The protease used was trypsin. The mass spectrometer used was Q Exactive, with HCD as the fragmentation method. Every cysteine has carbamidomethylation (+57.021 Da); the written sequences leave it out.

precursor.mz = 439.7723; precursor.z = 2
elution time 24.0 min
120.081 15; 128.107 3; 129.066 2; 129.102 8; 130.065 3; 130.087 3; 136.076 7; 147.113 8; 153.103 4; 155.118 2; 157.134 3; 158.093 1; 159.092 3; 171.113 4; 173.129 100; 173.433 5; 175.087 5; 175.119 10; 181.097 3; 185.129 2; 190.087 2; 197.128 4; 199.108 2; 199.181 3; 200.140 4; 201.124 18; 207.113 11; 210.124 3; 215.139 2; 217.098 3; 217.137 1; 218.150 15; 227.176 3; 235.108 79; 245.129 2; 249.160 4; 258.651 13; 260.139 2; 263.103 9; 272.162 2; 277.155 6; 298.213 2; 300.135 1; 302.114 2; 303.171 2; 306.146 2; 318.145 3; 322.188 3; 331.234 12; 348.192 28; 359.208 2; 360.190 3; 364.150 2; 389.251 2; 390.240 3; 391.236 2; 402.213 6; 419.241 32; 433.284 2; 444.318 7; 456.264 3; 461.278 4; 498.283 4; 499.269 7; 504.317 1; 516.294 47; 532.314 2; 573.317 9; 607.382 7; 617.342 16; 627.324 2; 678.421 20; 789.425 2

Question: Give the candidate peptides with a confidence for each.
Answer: SLAYLLAK [almost certain]

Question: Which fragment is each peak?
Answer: 147.113 = y1, 218.150 = y2, 331.234 = y3, 444.318 = y4, 607.382 = y5, 678.421 = y6, 201.124 = b2, 272.162 = b3, 129.102 = y1-H2O, 130.087 = y1-NH3, 200.140 = y2-H2O, 173.129 = a2, 298.213 = internal-LLA, 348.192 = internal-LAY, 390.240 = internal-YLL, 461.278 = internal-LAYL, 136.076 = imm Y

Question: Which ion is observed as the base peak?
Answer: That's a2 at m/z 173.129, in other words the first 2 residues (SL), charge 1+, minus CO.

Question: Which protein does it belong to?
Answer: Aspartate carbamoyltransferase, chloroplastic (PYRB, P49077), residues 252 to 259; number of other genes with the same peptide: 2.

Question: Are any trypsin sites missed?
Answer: There are none.